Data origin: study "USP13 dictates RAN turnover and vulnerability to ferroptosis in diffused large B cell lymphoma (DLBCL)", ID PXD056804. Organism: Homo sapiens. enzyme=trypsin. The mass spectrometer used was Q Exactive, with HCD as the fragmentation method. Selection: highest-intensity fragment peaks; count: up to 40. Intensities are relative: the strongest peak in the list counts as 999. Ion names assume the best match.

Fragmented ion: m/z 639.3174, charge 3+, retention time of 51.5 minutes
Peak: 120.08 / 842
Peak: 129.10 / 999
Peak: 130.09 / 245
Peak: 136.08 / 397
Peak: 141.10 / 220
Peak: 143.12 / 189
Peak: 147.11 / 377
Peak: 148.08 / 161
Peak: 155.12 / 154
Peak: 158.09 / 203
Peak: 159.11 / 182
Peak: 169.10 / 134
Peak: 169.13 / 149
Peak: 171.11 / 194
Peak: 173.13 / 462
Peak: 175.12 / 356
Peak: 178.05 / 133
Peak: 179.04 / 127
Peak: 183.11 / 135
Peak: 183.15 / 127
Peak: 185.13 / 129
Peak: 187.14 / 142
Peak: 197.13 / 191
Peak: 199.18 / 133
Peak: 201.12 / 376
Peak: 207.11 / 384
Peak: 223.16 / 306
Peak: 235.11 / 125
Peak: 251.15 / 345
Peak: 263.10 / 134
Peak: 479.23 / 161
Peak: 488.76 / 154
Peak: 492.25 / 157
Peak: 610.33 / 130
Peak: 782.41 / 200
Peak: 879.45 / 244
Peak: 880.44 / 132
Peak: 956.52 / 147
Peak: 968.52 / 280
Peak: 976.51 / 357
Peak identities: 173.13 [a2]; 136.08 [Imm-Y]; 201.12 [b2]; 976.51 [y10]; 879.45 [y9]; 782.41 [y8]; 159.11 [y3^2+]; 488.76 [y10^2+]; 183.11 [b2-H2O]
Candidate sequences: {"LSLEGDHSTPPSAYGSVKA": "85%"}
Chemical formula: C83H130N22O30 | Calculated monoisotopic mass: 1914.9323 Da | Share of listed intensity explained: 25% | Backbone bonds with an ion: 5 of 18 | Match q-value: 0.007 | Cleavage: one end was not made by the enzyme | Order not shown by the fragments: L1-S2, L3-T9, S12-S16, V17-A19